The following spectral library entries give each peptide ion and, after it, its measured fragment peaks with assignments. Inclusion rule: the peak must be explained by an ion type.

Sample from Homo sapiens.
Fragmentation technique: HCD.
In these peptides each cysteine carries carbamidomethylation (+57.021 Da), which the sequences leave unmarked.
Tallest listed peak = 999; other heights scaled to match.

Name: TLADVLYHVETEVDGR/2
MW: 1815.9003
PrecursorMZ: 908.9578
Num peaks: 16
136.077 64 immonium Y
187.143 159 a2+
215.138 271 b2+
232.140 516 y2+
401.204 311 b4+
482.262 147 b5-H2O+
500.272 179 b5+
676.327 86 y6+
805.365 380 y7+
885.490 102 a8+
904.439 408 y8+
913.480 175 b8+
1041.495 656 y9+
1204.561 999 y10+
1317.648 363 y11+
1416.713 118 y12+
P(correct): 0.99

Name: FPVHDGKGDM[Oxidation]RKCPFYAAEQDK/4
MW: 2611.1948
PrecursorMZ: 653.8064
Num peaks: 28
120.082 82 immonium F
129.104 458 y1-H2O+
130.088 131 y1-NH3+
136.077 184 immonium Y
147.114 188 y1+
201.089 99 AE internal
217.136 249 a2+
240.099 99 EQ-H2O internal
244.095 52 QD internal
245.132 212 b2+
258.110 37 EQ internal
262.140 187 y2+
372.191 119 y3-H2O+
373.176 191 y3-NH3+
390.203 198 y3+
408.196 89 PFY internal
501.236 85 y4-H2O+
519.246 226 y4+
534.758 302 y9++
572.272 39 y5-H2O+
590.284 762 y5+
643.307 39 y6-H2O+
649.552 117 precursor-NH3++++
649.808 77 precursor-NH3++++ isotope
661.321 999 y6+
824.386 561 y7+
971.459 147 y8+
1068.509 301 y9+
P(correct): 0.90

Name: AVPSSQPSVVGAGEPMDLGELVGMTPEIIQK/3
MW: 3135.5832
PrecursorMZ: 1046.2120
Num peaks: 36
147.114 84 y1+
171.114 46 b2+
185.093 85 PS internal
187.072 65 GE internal
227.104 122 EP internal
257.162 100 y2-H2O+
258.146 118 y2-NH3+
275.173 160 y2+
300.158 89 LGE internal
340.188 162 PEI internal
344.130 310 PMD internal
388.258 218 y3+
400.185 361 PSSQ internal
413.243 47 LGEL internal
453.274 63 PEII internal
457.213 71 PMDL internal
501.342 109 y4+
514.237 64 PMDLG internal
552.279 164 b6-H2O+
570.292 233 b6+
581.331 50 PEIIQ internal
584.272 47 PSSQPS internal
643.279 210 PMDLGE internal
727.439 602 y6+
828.489 301 y7+
835.433 82 b9-H2O+
853.444 219 b9+
935.990 61 y17++
952.515 238 b10+
959.530 185 y8+
1016.550 999 y9+
1080.573 101 b12+
1115.618 352 y10+
1228.708 93 y11+
1266.642 241 b14+
1414.767 85 y13+
P(correct): 0.99

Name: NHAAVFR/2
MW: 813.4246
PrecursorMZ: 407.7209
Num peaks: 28
110.072 209 immonium H
112.088 12 immonium R-NH3
120.081 46 immonium F
158.093 42 y1-NH3+
175.120 148 y1+
181.109 24 HA-CO internal
209.104 55 HA internal
224.115 76 a2+
235.083 511 b2-NH3+
242.151 31 AAV internal
252.110 412 b2+
305.137 14 b3-H2O+
305.163 114 y2-NH3+
306.121 70 b3-NH3+
322.188 53 y2+
323.148 82 b3+
350.699 273 y6++
377.158 30 b4-NH3+
394.184 28 b4+
399.208 209 precursor-NH3++
404.230 25 y3-NH3+
421.257 89 y3+
475.270 13 y4-NH3+
476.223 14 b5-NH3+
492.295 499 y4+
546.305 23 y5-NH3+
563.332 999 y5+
700.387 14 y6+
P(correct): 0.99